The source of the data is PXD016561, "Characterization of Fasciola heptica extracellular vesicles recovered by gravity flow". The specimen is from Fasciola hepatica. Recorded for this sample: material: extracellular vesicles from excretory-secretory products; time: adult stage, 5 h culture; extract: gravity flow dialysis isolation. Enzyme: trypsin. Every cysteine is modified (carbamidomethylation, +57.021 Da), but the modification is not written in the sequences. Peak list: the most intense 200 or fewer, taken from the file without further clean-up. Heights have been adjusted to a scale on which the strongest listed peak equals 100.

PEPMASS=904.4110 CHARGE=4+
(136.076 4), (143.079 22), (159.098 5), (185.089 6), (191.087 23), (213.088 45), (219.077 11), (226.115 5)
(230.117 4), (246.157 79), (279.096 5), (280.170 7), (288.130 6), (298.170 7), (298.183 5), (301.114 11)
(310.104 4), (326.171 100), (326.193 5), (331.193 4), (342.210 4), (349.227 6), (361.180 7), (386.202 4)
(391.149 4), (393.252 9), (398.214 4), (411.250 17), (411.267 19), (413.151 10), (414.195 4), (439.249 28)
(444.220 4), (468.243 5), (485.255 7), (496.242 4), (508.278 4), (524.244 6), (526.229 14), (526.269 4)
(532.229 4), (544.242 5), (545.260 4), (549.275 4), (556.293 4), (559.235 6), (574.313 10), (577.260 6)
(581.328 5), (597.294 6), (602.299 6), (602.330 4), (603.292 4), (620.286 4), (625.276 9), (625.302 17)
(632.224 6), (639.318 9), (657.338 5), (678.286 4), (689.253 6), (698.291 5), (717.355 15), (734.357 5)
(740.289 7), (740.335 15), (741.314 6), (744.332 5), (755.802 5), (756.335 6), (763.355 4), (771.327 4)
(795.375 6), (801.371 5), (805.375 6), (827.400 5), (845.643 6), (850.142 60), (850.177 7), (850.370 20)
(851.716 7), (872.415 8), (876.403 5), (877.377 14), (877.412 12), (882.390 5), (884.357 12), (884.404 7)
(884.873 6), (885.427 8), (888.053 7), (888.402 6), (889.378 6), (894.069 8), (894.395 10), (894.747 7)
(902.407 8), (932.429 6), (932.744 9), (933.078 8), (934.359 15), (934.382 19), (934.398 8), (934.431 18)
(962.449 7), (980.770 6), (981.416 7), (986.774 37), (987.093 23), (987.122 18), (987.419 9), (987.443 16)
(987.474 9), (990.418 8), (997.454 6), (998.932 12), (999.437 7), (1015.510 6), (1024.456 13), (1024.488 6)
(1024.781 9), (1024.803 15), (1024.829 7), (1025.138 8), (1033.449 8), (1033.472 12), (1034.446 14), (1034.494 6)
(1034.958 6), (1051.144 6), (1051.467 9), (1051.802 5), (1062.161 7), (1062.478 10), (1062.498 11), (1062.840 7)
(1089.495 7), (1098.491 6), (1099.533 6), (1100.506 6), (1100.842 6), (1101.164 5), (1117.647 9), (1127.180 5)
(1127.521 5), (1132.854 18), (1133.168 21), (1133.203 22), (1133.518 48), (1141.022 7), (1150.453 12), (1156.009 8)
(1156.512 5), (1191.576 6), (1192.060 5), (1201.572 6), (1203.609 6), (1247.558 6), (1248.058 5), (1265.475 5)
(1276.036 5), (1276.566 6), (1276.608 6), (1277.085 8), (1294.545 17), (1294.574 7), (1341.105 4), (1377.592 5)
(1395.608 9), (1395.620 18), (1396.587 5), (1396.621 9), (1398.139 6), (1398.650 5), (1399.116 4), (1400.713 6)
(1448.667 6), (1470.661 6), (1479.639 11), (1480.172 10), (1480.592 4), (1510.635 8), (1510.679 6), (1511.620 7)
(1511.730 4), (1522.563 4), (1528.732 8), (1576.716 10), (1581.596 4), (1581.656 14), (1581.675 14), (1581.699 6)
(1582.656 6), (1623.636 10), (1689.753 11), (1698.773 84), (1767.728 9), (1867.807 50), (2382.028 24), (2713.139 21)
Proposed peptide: SMPDLIYDQGIADKAQTWADTCTVGHDTYDAR
ID confidence: very strong, 99%
Lower-ranked matches: none
PTMs: only the fixed ones | Formula: C154H232N42O55S2 | Theoretical neutral mass: 3613.6090 Da | Share of listed intensity explained: 39% | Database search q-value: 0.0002 | Protein: Glioma pathogenesis protein 1 (D915_007121, A0A4E0RYW8) | Observed mass: 3613.615 Da | Order not fixed by the main ion series: S1-M2, G10-I11, Q16-T17, C22-T23, A31-R32
Matched peaks: internal PDL (326.171); y30^2 (1698.773); y2 (246.157); y26^3 (986.774); y21 (2382.028); a2 (191.087); y30^3 (1132.854); y11 (1294.545); y5 (625.302); y6 (740.335); y18^2 (1034.446); y14 (1581.656); b5-18 (526.229); y7 (877.377); y27^3 (1024.456); y15^2 (884.357); y17^2 (998.932); y9 (1033.472); internal DQG (301.114); y30-18^2 (1689.753); b2 (219.077); y28^3 M+1 (1062.498); y26^2 (1479.639); b4-18 (413.151); b6-18 (639.318); y12 (1395.608); y15 (1767.728); y12 M+1 (1396.621); y17-17^2 (990.418); y8 (934.398); y24^3 (894.069); y20^2 (1156.009); y13 (1510.635); y3 (361.180); y17^2 M+1 (999.437); y28^3 (1062.161); y28^3 M+2 (1062.840); y19-18^2 (1089.495); y29^3 (1100.506); y25^2 (1398.139); y19^2 (1098.491); y23^2 (1276.566); y14 M+1 (1582.656); b27^3 (997.454); y29^3 M+1 (1100.842); y26-18^2 (1470.661); y4 (524.244); y25^3 (932.429); b15-17^2 (801.371); y20^2 M+1 (1156.512); y12-18 (1377.592); y13^2 (755.802); b5 (544.242); y12^2 (698.291); y25^2 M+1 (1398.650); b6 (657.338); internal DQGI (414.195); internal ADKA (386.202); b24^2 (1341.105); immonium Y (136.076)